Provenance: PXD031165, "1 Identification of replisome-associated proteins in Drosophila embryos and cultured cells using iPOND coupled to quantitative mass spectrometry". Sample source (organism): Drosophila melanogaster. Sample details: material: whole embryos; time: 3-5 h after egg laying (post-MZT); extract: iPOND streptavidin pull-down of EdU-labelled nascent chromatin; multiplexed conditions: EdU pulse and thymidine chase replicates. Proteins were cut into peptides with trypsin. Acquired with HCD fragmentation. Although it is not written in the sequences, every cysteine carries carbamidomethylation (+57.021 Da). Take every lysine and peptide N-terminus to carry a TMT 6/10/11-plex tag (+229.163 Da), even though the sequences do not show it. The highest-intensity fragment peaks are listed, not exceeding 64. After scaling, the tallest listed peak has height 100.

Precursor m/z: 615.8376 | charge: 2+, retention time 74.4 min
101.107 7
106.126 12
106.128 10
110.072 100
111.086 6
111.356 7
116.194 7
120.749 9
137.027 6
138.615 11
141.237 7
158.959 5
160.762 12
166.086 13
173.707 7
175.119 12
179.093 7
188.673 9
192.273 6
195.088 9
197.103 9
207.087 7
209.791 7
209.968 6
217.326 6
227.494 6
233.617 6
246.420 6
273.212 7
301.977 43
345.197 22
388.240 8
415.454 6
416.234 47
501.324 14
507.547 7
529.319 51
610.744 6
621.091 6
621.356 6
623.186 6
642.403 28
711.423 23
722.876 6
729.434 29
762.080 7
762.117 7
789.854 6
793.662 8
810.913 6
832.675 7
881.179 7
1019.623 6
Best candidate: DALISHGAAF
Confidence: 99%
Runners-up: none close
PTMs: only the fixed ones | Formula: C53[13C]4H88N13[15N]O16 | Theoretical neutral mass: 1229.6607 Da | Precursor error: -0.1 ppm | Bond coverage: 6 of 9 | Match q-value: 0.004 | From protein: DNA-directed RNA polymerase I subunit RPA2 (Polr1B, P20028) | Position in protein: 1034-1043 | Termini: one end was not made by the enzyme | Residues whose order the peaks leave open: H6-A9
Peaks accounted for:
immonium H 110.072
y1 166.086
int. HG 195.088
b1 345.197
a2 388.240
b2 416.234
a3 501.324
b3 529.319
b4 642.403
b5-H2O 711.423
b5 729.434